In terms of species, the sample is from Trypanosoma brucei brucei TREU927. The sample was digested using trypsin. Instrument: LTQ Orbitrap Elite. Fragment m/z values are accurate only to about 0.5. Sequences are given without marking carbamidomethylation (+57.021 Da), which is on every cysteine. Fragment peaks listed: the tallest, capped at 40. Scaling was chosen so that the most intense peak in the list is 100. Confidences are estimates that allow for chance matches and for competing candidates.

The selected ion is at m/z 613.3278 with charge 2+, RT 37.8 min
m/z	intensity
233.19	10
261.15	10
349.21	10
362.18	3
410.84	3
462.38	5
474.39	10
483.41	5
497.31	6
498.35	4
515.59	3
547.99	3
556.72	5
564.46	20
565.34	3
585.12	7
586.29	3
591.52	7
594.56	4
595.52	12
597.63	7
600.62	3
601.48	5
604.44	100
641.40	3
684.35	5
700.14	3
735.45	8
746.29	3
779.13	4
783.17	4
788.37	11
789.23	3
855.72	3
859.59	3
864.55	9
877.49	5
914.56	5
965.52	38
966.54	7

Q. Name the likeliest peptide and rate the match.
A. IFTECLLTTK
Estimated confidence: 0.99

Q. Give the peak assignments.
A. 349.21 [y3], 462.38 [y4], 735.45 [y6], 864.55 [y7], 965.52 [y8], 483.41 [y8^2], 261.15 [b2], 362.18 [b3], 877.49 [b7], 474.39 [y8-18^2], 746.29 [b6-18], 859.59 [b7-18], 233.19 [a2], 604.44 [precursor-18^2], 966.54 [y8 M+1]

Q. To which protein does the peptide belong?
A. Uncharacterized protein (Tb06.28P18.330, Q585Q1), residues 375 to 384.

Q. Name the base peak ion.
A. Ion precursor-18^2 is the peak at m/z 604.44: the whole peptide after loss of water.

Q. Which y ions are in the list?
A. y3, y4, y6, y7 and y8.

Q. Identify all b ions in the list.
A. b2, b3 and b7.